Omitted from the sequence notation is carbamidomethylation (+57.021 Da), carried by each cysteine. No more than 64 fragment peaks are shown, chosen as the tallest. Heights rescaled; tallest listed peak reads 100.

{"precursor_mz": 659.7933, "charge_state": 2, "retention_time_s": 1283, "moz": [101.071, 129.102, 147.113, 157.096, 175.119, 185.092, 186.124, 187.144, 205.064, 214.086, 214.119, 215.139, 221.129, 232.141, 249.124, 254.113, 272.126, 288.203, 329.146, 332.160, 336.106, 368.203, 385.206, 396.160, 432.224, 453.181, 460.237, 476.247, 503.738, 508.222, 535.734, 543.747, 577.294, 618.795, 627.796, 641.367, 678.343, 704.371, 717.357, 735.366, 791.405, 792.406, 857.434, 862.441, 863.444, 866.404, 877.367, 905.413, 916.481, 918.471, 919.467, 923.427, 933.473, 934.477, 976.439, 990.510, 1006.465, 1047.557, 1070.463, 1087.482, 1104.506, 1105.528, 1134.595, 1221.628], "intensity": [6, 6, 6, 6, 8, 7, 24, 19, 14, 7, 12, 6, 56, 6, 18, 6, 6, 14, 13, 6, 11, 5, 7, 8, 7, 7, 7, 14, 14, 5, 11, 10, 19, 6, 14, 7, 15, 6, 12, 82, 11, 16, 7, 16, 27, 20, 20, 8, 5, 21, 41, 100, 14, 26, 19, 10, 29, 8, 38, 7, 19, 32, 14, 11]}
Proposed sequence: TFM[Oxidation]GMGTTGGGSAK
ID confidence: 99%
Precursor mass error: +2.1 ppm; Taxon: Toxoplasma gondii; Observed mass: 1317.572 Da; Stretches of unproven order: T1-F2, G9-A13
Fragment ions: 129.102 is y1-H2O | 147.113 is y1 | 221.129 is a2 | 249.124 is b2 | 332.160 is b3-CH4SO | 336.106 is internal M[Oxidation]GM | 396.160 is b3 | 453.181 is b4 | 476.247 is y6 | 503.738 is y12-CH4SO²⁺ | 535.734 is y12²⁺ | 577.294 is y7 | 627.796 is precursor-CH4SO²⁺ | 678.343 is y8 | 717.357 is y9-H2O | 735.366 is y9 | 866.404 is y10 | 905.413 is y11-H2O | 923.427 is y11 | 1006.465 is y12-CH4SO | 1070.463 is y12

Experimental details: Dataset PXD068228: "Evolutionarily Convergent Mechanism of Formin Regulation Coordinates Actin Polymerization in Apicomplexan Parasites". Sample species: Toxoplasma gondii ME49. Sample details: strain: ME49; extract: in-gel tryptic digest. The sample was digested using trypsin. Instrument of acquisition: Orbitrap Eclipse.